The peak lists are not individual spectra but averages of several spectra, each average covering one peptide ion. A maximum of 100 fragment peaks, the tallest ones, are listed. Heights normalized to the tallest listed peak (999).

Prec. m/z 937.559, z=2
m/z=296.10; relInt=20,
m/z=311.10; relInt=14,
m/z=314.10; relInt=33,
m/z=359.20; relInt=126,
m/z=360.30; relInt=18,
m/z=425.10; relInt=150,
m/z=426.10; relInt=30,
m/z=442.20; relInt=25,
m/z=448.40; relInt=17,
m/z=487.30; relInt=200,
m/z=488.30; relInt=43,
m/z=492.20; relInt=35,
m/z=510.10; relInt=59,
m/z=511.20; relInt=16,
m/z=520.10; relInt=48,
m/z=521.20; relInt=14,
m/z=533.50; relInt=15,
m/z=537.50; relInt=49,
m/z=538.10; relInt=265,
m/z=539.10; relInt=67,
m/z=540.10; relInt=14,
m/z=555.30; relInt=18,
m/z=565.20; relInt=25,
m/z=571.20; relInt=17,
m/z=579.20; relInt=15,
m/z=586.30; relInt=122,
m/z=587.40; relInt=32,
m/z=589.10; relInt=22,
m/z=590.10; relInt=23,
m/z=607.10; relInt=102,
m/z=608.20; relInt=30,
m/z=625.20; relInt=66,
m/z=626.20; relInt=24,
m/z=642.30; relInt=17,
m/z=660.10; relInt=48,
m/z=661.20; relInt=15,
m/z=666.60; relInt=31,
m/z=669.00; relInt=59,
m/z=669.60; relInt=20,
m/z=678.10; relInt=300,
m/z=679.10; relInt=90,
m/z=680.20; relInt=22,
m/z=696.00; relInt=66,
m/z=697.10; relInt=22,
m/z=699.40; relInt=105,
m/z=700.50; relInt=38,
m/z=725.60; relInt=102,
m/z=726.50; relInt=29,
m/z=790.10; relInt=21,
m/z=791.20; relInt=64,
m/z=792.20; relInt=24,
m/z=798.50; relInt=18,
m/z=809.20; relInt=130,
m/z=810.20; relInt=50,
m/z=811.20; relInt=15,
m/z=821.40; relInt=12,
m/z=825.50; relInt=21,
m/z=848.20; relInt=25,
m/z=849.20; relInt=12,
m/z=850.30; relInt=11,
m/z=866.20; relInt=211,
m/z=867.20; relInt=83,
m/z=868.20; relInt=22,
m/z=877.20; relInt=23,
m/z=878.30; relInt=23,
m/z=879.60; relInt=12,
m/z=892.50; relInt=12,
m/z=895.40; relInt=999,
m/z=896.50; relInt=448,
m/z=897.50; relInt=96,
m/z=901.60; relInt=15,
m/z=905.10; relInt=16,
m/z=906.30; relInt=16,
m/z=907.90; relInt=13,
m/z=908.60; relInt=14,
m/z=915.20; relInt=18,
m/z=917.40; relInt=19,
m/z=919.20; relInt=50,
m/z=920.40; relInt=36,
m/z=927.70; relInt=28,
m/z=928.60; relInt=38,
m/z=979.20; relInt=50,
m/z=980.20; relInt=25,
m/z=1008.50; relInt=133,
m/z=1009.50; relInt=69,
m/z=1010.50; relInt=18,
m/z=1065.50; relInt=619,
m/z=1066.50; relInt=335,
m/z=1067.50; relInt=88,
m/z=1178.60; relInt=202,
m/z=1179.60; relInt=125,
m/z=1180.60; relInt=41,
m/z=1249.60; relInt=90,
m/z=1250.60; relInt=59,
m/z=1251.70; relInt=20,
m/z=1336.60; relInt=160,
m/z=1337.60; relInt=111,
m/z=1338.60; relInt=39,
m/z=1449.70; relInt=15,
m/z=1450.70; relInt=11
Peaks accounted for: 895.40: y8, 1065.50: y10, 896.50: y8 isotope, 1066.50: y10 isotope, 678.10: b7-H2O, 538.10: b5, 866.20: b9, 1178.60: y11, 487.30: y4, 1336.60: y13, 425.10: b4, 1008.50: y9, 809.20: b8, 359.20: y3, 1179.60: y11 isotope, 586.30: y5, 1337.60: y13 isotope, 699.40: y6, 607.10: b6-H2O, 725.60: y14++, 1249.60: y12, 867.20: b9 isotope, 1009.50: y9 isotope, 539.10: b5 isotope, 625.20: b6, 791.20: b8-H2O, 510.10: a5, 669.00: y13++, 1250.60: y12 isotope, 979.20: b10, 810.20: b8 isotope, 520.10: b5-H2O, 488.30: y4 isotope, 700.50: y6 isotope, 587.40: y5 isotope, 426.10: b4 isotope, 848.20: b9-H2O, 980.20: b10 isotope, 626.20: b6 isotope, 825.50: y16++, 296.10: b3, 360.30: y3 isotope
Candidate peptides:
* Q[Gln->pyro-Glu]LAEISALGLPVIVKPSR: very high
Elemental formula: C86H148N22O24
Calculated monoisotopic mass: 1873.1037 Da
Bonds covered: 13 of 17
Taxon: Escherichia coli
Order not shown by the fragments: Q1-L2, P11-V12, P16-R18

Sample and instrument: The sample was prepared from Escherichia coli. The spectra were recorded with CID fragmentation. Fragments were measured at unit resolution, so match them within 0.5 m/z.